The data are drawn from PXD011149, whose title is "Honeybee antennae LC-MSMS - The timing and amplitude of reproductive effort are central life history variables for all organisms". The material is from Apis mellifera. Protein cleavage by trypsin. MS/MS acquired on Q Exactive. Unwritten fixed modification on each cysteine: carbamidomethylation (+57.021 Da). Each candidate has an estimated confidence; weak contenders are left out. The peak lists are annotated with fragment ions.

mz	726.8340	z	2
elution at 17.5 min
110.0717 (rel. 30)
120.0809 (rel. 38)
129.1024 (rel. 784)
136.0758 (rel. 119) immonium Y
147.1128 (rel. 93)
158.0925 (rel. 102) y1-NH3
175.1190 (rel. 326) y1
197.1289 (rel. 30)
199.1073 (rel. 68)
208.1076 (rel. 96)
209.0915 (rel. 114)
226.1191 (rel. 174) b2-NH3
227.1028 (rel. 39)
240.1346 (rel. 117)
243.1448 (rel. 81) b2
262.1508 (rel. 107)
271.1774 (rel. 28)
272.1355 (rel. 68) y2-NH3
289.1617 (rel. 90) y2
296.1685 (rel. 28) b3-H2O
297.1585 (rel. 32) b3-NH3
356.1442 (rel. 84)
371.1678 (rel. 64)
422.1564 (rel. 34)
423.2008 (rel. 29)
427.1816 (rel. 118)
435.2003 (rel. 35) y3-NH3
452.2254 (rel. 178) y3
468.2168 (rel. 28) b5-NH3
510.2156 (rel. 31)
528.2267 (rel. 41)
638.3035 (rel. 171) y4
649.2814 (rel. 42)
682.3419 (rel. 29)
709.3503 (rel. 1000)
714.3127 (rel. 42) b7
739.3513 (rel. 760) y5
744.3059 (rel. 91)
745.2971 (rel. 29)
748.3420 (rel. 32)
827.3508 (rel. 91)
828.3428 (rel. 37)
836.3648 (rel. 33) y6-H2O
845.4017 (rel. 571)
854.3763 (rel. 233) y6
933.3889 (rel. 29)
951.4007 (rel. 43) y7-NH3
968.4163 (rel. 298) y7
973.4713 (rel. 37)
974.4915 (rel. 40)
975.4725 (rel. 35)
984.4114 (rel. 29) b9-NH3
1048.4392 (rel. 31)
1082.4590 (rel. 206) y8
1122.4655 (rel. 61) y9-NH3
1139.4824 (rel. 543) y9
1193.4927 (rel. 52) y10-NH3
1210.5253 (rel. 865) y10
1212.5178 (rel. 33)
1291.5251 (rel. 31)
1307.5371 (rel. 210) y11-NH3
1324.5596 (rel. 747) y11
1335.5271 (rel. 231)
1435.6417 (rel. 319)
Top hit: KNAGNNDTWYNR
Match probability: 99%
Precursor mass error: -0.5 ppm
Explained intensity: 54%
Bonds covered: 11 of 11
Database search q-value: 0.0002
Protein: Indole-3-acetaldehyde oxidase (LOC724933, A0A7M7IGD2)
Neutral mass: 1451.653 Da